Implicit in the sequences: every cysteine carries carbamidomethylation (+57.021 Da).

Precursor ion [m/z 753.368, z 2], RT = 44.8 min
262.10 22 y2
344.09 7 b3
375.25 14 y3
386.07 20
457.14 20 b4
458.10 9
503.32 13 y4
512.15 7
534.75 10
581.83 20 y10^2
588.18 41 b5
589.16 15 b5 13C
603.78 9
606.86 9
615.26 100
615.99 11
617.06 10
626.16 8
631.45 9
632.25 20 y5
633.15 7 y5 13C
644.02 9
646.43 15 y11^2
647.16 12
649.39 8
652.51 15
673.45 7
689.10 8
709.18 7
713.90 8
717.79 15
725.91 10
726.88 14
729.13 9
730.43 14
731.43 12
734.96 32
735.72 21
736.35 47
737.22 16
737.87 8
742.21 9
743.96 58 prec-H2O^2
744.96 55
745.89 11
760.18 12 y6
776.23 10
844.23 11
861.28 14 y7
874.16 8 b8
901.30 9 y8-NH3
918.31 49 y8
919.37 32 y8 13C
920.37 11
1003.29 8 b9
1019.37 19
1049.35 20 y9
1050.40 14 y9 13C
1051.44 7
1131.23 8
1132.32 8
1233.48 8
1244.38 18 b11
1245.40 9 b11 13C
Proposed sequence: DVELMGTQEQISR
ID confidence: 0.99
Modified residues: none
Share of listed intensity explained: 41%
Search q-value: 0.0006
Measured neutral mass: 1504.721 Da

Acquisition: Proteolysis: trypsin. Acquired with CID fragmentation. The fragment scans are low resolution (about ±0.5 m/z).